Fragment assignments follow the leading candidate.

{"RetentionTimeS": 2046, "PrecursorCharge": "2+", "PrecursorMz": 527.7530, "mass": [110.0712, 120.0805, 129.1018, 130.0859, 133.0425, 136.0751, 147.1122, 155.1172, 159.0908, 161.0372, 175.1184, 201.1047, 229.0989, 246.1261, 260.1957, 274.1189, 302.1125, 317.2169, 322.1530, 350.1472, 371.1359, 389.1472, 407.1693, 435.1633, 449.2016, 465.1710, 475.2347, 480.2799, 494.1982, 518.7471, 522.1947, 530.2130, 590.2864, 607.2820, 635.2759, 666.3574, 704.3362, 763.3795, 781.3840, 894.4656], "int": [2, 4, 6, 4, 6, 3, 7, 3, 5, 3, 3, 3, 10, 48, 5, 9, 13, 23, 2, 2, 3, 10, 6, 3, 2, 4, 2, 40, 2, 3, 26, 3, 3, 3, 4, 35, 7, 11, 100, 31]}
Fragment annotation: {"781.38": "y6", "246.13": "a2", "480.28": "y4", "666.36": "y5", "894.47": "y7", "522.19": "internal-DWYG", "317.22": "y3", "302.11": "internal-DW", "763.38": "y6-H2O", "389.15": "b3", "274.12": "b2", "147.11": "y1", "133.04": "a1", "129.10": "y1-H2O", "407.17": "internal-WYG", "260.20": "y2", "159.09": "immonium W", "465.17": "internal-DWY", "130.09": "y1-NH3", "518.75": "precursor-H2O²⁺", "136.08": "immonium Y", "371.14": "b3-H2O", "322.15": "internal-WY-CO", "350.15": "internal-WY"}
Top hit: C(+57.02)LDWYGLK - 99%
Mods: carbamidomethylation on C1
Chemical formula: C49H71N11O13S
Bonds covered: 7 of 7
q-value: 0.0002
From protein: Uncharacterized protein (PPAR00522_LOCUS350, A0A7S0UMB8)
Neutral mass: 1053.491 Da

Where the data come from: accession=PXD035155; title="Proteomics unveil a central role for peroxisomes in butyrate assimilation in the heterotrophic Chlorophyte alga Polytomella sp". Sample: Polytomella sp. SAG 198.80. Sample details: strain: SAG 198.80; material: cells; medium: HBP medium with butyrate (1 gC/L); time: exponential growth phase. Protease for the digest: trypsin. Measured on Q Exactive HF.